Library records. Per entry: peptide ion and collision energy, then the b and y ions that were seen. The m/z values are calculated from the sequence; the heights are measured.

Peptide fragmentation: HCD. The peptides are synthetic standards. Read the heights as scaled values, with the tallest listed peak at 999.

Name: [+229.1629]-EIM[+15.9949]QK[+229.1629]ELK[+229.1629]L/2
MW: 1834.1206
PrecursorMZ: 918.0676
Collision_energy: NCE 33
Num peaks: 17
359.213 652 b1
472.297 478 b2
489.360 622 y2
602.444 521 y3
608.905 232 y6 2+
617.349 58 b6 2+
619.332 101 b3
673.891 174 b7 2+
682.423 101 y7 2+
731.486 290 y4
738.965 304 y8 2+
852.520 999 b8 2+
1088.744 217 y5
1216.803 174 y6
1233.691 159 b6
1346.775 87 b7
1363.838 87 y7

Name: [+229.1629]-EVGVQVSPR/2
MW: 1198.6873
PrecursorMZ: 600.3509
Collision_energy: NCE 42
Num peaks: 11
175.119 250 y1
272.172 340 y2
359.213 739 b1
371.714 30 y7 2+
458.272 300 y4
515.303 689 b3
614.371 749 b4
685.399 60 y6
742.421 999 y7
841.489 579 y8
928.530 110 b7

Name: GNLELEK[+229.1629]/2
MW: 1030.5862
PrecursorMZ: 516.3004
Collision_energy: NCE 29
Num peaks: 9
172.072 410 b2
285.156 250 b3
376.276 599 y1
414.198 140 b4
505.318 769 y2
527.282 30 b5
618.402 999 y3
747.445 539 y4
860.529 40 y5

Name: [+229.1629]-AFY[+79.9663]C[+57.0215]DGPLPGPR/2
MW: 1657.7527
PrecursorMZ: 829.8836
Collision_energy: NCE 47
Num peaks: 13
175.119 290 y1
272.172 190 y2
301.207 869 b1
329.193 80 y3
426.246 629 y4
448.276 519 b2
539.330 30 y5
636.383 90 y6
691.305 180 b3
693.404 999 y7
851.336 30 b4
966.363 150 b5
1023.384 120 b6

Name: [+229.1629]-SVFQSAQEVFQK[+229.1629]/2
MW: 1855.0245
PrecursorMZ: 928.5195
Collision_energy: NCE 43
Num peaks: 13
317.202 999 b1
376.276 290 y1
416.271 609 b2
504.334 120 y2
563.339 380 b3
651.403 130 y3
691.398 320 b4
778.430 220 b5
849.467 120 b6
879.514 20 y5
977.525 120 b7
1106.568 90 b8
1205.636 10 b9

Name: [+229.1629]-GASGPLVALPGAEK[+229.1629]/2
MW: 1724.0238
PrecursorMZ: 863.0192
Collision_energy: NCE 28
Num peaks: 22
287.192 30 b1
358.229 130 b2
376.276 230 y1
445.261 130 b3
502.282 160 b4
505.318 100 y2
576.355 40 y3
633.377 50 y4
712.419 160 b6
730.430 999 y5
811.488 370 b7
843.514 220 y6
882.525 380 b8
914.551 380 y7
995.609 549 b9
1013.619 80 y8
1149.683 20 b11
1220.720 30 b12
1223.756 110 y10
1280.778 80 y11
1349.763 80 b13
1367.810 70 y12

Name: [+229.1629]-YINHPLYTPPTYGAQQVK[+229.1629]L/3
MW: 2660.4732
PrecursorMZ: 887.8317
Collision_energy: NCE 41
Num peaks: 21
379.213 420 b4 2+
393.234 270 b1
427.740 110 b5 2+
484.282 80 b6 2+
489.360 380 y2
506.318 280 b2
588.428 140 y3
620.361 999 b3
715.914 40 y11 2+
716.487 170 y4
757.419 609 b4
844.545 70 y5
854.472 20 b5
915.582 40 y6
967.556 40 b6
972.604 90 y7
1130.620 20 b7
1135.667 30 y8
1236.715 30 y9
1333.768 40 y10
1430.820 30 y11

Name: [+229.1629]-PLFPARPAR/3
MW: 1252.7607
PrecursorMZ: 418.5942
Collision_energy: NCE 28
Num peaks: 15
172.108 50 y3 2+
175.119 290 y1
250.159 30 y4 2+
327.223 30 b1
334.204 150 y6 2+
343.209 410 y3
407.738 120 y7 2+
440.307 999 b2
456.287 320 b6 2+
464.280 70 y8 2+
540.332 290 b8 2+
587.375 629 b3
667.400 90 y6
755.465 50 b5
814.468 20 y7

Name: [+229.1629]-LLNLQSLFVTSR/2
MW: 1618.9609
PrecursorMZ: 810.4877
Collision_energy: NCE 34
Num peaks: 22
175.119 380 y1
262.151 110 y2
343.254 999 b1
363.199 160 y3
456.338 559 b2
462.267 130 y4
570.381 500 b3
609.336 160 y5
683.465 270 b4
722.420 130 y6
809.452 310 y7
811.524 320 b5
898.556 280 b6
937.510 320 y8
1011.640 350 b7
1050.594 210 y9
1158.708 260 b8
1164.637 629 y10
1257.777 190 b9
1277.721 759 y11
1358.824 40 b10
1445.857 70 b11

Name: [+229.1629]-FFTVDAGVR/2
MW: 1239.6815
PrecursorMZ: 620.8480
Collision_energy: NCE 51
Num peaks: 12
175.119 999 y1
274.187 50 y2
331.209 60 y3
377.239 609 b1
402.246 869 y4
517.273 30 y5
524.307 390 b2
616.341 20 y6
625.355 290 b3
717.389 20 y7
724.423 40 b4
839.450 230 b5

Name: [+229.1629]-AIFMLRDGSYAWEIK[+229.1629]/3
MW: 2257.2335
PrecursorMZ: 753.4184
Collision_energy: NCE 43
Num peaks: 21
301.207 699 b1
376.276 999 y1
414.291 490 b2
481.296 40 b6 2+
489.360 579 y2
538.810 100 b7 2+
561.360 509 b3
567.321 30 b8 2+
610.837 40 b9 2+
618.402 400 y3
692.400 589 b4
727.887 150 b11 2+
804.482 220 y4
805.484 310 b5
820.926 100 b12 2+
875.519 140 y5
885.448 150 b13 2+
922.982 30 y13 2+
961.585 30 b6
1182.636 40 y8
1297.663 30 y9